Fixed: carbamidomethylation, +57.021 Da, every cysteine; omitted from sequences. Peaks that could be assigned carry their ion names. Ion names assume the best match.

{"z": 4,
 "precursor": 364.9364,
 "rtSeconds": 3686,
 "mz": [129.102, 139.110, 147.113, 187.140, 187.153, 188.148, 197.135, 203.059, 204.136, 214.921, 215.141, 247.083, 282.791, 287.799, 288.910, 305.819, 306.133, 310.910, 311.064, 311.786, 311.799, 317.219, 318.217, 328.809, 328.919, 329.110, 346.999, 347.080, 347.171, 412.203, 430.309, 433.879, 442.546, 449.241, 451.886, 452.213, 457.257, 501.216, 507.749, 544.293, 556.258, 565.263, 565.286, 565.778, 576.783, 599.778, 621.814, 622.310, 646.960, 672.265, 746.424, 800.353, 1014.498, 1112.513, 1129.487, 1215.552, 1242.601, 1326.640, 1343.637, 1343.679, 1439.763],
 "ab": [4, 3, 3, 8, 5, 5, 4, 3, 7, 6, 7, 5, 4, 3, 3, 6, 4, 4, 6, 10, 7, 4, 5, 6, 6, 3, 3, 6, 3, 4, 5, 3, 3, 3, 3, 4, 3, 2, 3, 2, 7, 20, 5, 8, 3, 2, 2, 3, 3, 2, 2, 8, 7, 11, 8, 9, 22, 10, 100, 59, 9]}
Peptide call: unidentified
Measured neutral mass: 1455.716 Da

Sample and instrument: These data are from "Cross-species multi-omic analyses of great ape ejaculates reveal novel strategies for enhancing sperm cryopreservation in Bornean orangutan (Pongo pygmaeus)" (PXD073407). Species listed for the study: Pan troglodytes and Pongo pygmaeus. The sample: material: sperm cells. The peptides come from proteins digested with trypsin. Analysis was carried out on Orbitrap Fusion.